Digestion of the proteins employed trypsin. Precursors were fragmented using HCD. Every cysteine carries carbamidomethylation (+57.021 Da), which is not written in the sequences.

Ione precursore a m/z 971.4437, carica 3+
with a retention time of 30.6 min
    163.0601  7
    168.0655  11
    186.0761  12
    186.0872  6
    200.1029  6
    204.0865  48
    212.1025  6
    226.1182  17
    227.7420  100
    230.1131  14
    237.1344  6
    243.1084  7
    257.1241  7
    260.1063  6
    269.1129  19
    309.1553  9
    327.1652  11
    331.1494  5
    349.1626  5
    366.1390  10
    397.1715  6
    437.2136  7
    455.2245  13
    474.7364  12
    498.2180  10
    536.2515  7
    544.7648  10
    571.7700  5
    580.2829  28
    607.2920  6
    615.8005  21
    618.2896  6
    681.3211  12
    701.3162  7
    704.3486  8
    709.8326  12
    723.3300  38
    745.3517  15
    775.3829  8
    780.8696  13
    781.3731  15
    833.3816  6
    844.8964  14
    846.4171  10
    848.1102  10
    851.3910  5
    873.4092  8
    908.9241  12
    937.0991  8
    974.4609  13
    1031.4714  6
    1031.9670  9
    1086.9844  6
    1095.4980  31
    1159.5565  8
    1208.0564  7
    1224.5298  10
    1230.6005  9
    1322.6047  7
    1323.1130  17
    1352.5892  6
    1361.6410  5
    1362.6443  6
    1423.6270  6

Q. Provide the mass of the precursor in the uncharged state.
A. First m/z − 1.00728, then × 3: 2911.309 Da.

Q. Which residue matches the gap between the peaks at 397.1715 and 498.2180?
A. Here the gap is 101.0465, a match for threonine (T) with its residue mass of 101.0477.

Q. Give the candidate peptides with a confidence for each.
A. NPHVQQAAQNAAMGAAQGAMNQPQTQYS
Match probability: 0.99

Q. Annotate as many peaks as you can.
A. y2 (269.11), y3 (397.17), y4 (498.22), y6 (723.33), y7 (851.39), y11 (1224.53), y12 (1352.59), y13 (1423.63), b2 (212.10), b3 (349.16), b6 (704.35), b7 (775.38), b8 (846.42), b10(2+) (544.76), b11 (1159.56), b11(2+) (580.28), b12 (1230.60), b12(2+) (615.80), b13 (1361.64), b13(2+) (681.32), b14(2+) (709.83), b15(2+) (745.35), b16(2+) (780.87), b17(2+) (844.90), b18(2+) (873.41), b19(2+) (908.92), b21(2+) (1031.47), b22(2+) (1095.50), b24(2+) (1208.06), b26(2+) (1322.60), y7-H2O (833.38), b3-H2O (331.15), b10-NH3(2+) (536.25), b11-NH3(2+) (571.77), b12-NH3(2+) (607.29), b14-NH3(2+) (701.32), b22-NH3(2+) (1086.98), internal-NA (186.09), internal-QA (200.10), internal-QP (226.12), internal-QT (230.11), internal-HV (237.13), internal-QN (243.11), internal-QQ (257.12), internal-AMG (260.11), internal-PQT-H2O (309.16), internal-PQT (327.17), internal-QPQT (455.22), internal-PQTQY (618.29), b16(2+) isotope (781.37), b21(2+) isotope (1031.97), b26(2+) isotope (1323.11), b13 isotope (1362.64)

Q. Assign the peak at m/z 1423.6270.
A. m/z 1423.6270: y13, the last 13 residues (AQGAMNQPQTQYS), charge 1+.

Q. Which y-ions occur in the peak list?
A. y2, y3, y4, y6, y7, y11, y12 and y13.

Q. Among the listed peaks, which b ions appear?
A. b2, b3, b6, b7, b8, b10, b11, b12, b13, b14, b15, b16, b17, b18, b19, b21, b22, b24 and b26.

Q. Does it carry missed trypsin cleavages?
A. Missed sites: 0.